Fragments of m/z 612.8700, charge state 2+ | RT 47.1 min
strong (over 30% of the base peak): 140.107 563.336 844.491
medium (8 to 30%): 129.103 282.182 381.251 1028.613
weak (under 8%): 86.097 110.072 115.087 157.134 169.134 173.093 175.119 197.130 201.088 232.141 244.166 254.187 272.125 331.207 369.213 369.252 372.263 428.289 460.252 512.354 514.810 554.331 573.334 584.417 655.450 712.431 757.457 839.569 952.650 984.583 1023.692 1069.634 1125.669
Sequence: VPK[Propionyl]SK[Propionyl]LEVGR - fairly high, 90%
Mods: propionylation on K3 and propionylation on K5
Chemical formula: C55H97N15O16
Theoretical neutral mass: 1223.7238 Da
Error: +1.4 ppm
Share of listed intensity explained: 69%
Bond coverage: 9 of 9
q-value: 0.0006
Species: Homo sapiens
Neutral mass: 1223.725 Da
Identified fragments:
  86.097 immonium L/I
  169.134 a2
  175.119 y1
  197.130 b2
  232.141 y2
  254.187 internal PK[Propionyl]-28
  282.182 internal PK[Propionyl]
  331.207 y3
  369.213 internal PK[Propionyl]S
  381.251 b3
  460.252 y4
  514.810 y8^2
  554.331 y9-18^2
  563.336 y9^2
  573.334 y5
  757.457 y6
  844.491 y7
  1028.613 y8
  1125.669 y9

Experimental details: The sample under study is from Homo sapiens. Conditions of this sample: strain: U2OS; material: cells (histone gel bands from total extract). Proteins were proteolysed with trypsin. Acquisition details: instrument Q Exactive HF, fragmentation HCD.